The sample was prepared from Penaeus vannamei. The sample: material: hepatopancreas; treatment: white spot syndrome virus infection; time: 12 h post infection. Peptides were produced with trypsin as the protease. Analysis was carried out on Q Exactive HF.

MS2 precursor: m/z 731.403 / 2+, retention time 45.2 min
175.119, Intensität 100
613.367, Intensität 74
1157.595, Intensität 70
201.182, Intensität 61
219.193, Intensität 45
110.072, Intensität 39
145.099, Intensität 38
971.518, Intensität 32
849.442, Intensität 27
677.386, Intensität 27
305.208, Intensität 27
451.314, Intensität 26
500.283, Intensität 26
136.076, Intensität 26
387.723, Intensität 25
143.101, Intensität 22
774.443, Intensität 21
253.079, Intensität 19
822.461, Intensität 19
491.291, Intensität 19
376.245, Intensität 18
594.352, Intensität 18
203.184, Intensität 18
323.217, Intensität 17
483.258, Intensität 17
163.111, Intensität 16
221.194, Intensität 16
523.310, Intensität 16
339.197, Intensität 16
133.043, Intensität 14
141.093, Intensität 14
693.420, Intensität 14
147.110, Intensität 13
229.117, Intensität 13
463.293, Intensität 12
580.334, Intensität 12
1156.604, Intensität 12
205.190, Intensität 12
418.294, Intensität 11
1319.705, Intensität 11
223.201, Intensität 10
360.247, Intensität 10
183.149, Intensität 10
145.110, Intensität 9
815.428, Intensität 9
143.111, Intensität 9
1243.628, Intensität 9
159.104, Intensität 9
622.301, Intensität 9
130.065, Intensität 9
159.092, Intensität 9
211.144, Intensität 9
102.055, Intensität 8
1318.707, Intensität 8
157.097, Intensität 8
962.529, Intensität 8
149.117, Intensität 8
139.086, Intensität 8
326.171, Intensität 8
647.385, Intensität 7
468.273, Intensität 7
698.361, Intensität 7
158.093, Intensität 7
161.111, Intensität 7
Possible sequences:
1) (+304.21)-WGVSDIPLDR	99%
Mods: an iTRAQ 8-plex tag on the N-terminus
Molecular formula: C59[13C]7H104N17[15N]O19
Calculated mass: 1460.7930 Da
Backbone bonds with an ion: 5 of 9
Protein match: Cyclase (C7M84_002457, A0A3R7MDC5)
Residues: 88-97
Organism: Penaeus vannamei
Precursor neutral mass: 1460.791 Da
Labelled peaks:
  175.119 y1
  613.367 y5
  971.518 y9
  849.442 b5
  500.283 y4
  491.291 b1
  483.258 y4-NH3
  463.293 a1
  815.428 y7
  159.092 W immonium
  962.529 b6
  326.171 DIP internal
  647.385 b3
  158.093 y1-NH3